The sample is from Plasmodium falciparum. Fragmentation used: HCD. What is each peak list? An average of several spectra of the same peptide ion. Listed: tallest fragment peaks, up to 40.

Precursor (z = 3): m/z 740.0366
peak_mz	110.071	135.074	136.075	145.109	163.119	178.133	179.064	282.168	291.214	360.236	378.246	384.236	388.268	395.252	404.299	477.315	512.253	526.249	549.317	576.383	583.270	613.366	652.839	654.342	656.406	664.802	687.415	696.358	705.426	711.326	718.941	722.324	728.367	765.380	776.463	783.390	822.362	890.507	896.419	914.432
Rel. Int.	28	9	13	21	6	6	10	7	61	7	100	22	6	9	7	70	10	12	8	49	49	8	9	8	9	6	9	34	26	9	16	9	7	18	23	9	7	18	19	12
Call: (+144.10)-HIWDSMHNYNAEVVSK(+144.10), very high
Modified residues: an iTRAQ 4-plex tag on the N-terminus and an iTRAQ 4-plex tag on K16; Explained intensity: 80%; Bonds covered: 14 of 15; Order not shown by the fragments: W3-D4
Fragment assignments: 291.214 y1 +K(+144.10); 378.246 y2 +S; 477.315 y3 +V; 576.383 y4 +V; 705.426 y5 +E; 776.463 y6 +A; 890.507 y7 +N; 652.839 y10 2+ +HNY; 282.168 b1 +(+144.10)-H; 395.252 b2 +I; 696.358 b4 +WD; 783.390 b5 +S; 914.432 b6 +M; 526.249 b7 2+ +H; 583.270 b8 2+ +N; 664.802 b9 2+ +Y; 360.236 y2-H2O; 687.415 y5-H2O; 765.380 b5-H2O; 896.419 b6-H2O; 110.071 H immonium; 136.075 Y immonium; 145.109 intact tag